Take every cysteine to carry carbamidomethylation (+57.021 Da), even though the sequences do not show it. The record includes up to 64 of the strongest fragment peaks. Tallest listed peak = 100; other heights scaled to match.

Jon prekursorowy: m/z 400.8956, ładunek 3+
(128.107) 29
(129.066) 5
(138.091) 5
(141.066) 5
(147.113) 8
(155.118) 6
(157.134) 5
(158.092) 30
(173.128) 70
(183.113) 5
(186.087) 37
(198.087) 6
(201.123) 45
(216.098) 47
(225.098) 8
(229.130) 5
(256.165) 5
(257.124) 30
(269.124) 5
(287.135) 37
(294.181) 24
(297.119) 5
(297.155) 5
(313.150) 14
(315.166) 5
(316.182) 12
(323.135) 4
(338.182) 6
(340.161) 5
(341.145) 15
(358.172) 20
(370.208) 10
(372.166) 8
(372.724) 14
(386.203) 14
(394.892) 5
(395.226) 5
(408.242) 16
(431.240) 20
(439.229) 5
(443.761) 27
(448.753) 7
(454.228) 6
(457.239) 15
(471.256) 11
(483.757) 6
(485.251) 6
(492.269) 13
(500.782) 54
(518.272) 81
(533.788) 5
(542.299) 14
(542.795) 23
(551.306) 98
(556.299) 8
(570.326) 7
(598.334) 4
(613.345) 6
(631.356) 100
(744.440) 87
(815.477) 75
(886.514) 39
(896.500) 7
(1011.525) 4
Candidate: VTNAALLSHFK
Confidence in the match: secure
Mass error: -1.1 ppm; Backbone bonds with an ion: 10 of 10; Stretches of unproven order: none
Labelled peaks: y1 147.113; int NA-CO 158.092; a2 173.128; b2-H2O 183.113; int NA 186.087; int TN-H2O 198.087; b2 201.123; int TN 216.098; int SH 225.098; int AAL 256.165; int NAA 257.124; int TNA-H2O 269.124; int TNA 287.135; y2 294.181; b3-H2O 297.155; b3 315.166; y5(2+) 316.182; int LSH 338.182; int TNAA 358.172; int NAAL 370.208; int SHF 372.166; y6(2+) 372.724; b4 386.203; precursor-H2O(3+) 394.892; precursor-H2O(3+) iso1 395.226; y7(2+) 408.242; y3 431.240; b5-H2O 439.229; y8(2+) 443.761; b5 457.239; int LSHF 485.251; y9-NH3(2+) 492.269; y9(2+) 500.782; y4 518.272; y10-H2O(2+) 542.299; y10-NH3(2+) 542.795; y10(2+) 551.306; b6 570.326; y5-H2O 613.345; y5 631.356; y6 744.440; y7 815.477; y8 886.514

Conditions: Sample conditions: run type: standard. Acquired with HCD fragmentation. Sample: chemically synthesised peptides.